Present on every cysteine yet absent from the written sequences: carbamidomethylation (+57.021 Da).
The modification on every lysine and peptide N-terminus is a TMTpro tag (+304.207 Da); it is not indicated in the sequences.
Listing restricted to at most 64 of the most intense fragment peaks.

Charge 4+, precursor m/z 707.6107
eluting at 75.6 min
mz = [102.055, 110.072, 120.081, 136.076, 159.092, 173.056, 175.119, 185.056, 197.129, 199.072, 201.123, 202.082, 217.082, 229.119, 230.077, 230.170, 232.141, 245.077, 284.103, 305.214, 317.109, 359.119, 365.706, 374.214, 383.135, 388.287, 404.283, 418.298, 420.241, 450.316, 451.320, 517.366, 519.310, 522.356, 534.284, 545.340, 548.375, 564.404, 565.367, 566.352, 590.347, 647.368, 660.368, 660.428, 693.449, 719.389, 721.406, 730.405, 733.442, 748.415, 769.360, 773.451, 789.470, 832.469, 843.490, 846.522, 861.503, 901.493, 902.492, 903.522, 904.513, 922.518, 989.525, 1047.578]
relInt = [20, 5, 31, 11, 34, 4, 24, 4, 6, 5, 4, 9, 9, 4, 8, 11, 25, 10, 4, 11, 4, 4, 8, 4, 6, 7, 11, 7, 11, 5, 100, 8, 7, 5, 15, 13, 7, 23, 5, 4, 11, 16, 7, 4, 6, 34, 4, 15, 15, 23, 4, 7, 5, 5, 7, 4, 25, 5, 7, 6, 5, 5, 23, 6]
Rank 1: DNLTLWNSDINDEAGGDEIK
P(correct): 99%
Modified residues: only the fixed ones | Precursor error: -1.1 ppm | Bond coverage: 10 of 19 | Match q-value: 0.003 | From protein: 14-3-3-like protein GF14 nu (GRF7, Q96300) | Location: 229-248 | Species: Arabidopsis thaliana
Peak labels: E immonium at 102.055 | W immonium at 159.092 | int. GGD at 230.077 | intact tag at 305.214 | int. NSD at 317.109 | int. NDE at 359.119 | b1 at 420.241 | y1 at 451.320 | b2 at 534.284 | y2 at 564.404 | b3 at 647.368 | y3 at 693.449 | b4-H2O at 730.405 | b4 at 748.415 | b5-H2O at 843.490 | b5 at 861.503 | y6-H2O at 904.513 | y6 at 922.518 | b6 at 1047.578

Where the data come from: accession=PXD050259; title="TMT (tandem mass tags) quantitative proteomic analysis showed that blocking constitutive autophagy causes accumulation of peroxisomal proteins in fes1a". Sample from Arabidopsis thaliana. Recorded for this sample: material: seedlings; medium: MS solid medium. Protein digestion was performed with trypsin. Acquisition details: instrument Q Exactive HF, fragmentation HCD.